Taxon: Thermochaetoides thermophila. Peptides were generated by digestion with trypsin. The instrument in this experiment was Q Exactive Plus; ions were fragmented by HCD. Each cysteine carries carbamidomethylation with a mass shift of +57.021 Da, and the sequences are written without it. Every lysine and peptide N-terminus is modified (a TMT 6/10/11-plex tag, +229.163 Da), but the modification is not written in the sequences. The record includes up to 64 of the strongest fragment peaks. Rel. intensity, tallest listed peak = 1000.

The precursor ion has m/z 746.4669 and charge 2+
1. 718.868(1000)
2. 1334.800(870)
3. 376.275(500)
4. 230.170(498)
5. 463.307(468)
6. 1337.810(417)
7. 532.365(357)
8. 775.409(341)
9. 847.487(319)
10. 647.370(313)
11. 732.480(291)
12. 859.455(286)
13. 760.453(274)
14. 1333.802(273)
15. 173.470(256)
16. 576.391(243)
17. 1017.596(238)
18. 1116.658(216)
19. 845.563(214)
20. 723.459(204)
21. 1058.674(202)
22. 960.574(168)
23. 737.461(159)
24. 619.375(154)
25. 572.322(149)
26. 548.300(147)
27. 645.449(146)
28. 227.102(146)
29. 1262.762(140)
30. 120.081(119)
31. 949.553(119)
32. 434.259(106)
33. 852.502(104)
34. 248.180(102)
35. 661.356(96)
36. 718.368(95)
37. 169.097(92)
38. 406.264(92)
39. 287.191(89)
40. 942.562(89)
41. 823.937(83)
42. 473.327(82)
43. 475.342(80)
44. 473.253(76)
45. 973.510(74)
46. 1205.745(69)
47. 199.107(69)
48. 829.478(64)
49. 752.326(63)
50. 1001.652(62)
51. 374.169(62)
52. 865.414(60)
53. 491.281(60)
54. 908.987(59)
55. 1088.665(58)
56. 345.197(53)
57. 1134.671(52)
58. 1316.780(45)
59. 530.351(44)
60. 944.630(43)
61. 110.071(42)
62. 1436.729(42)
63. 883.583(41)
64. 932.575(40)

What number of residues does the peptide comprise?
Peptide length = 11 residues.

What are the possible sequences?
{"GFGGVLSIGVK": "99%"}

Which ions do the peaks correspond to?
120.081 [immonium F]; 230.170 [tag ion]; 287.191 [b1+]; 376.275 [y1+]; 406.264 [a2+]; 434.259 [b2+]; 475.342 [y2+]; 491.281 [b3+]; 532.365 [y3+]; 548.300 [b4+]; 619.375 [a5+]; 645.449 [y4+]; 647.370 [b5+]; 732.480 [y5+]; 737.461 [precursor-H2O++]; 760.453 [b6+]; 829.478 [b7-H2O+]; 845.563 [y6+]; 847.487 [b7+]; 932.575 [a8+]; 942.562 [b8-H2O+]; 944.630 [y7+]; 960.574 [b8+]; 1001.652 [y8+]; 1017.596 [b9+]; 1058.674 [y9+]; 1088.665 [a10+]; 1116.658 [b10+]; 1205.745 [y10+]

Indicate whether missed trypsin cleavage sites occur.
No.

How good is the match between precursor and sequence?
The error is -2.3 ppm relative to the theoretical m/z of 746.4686.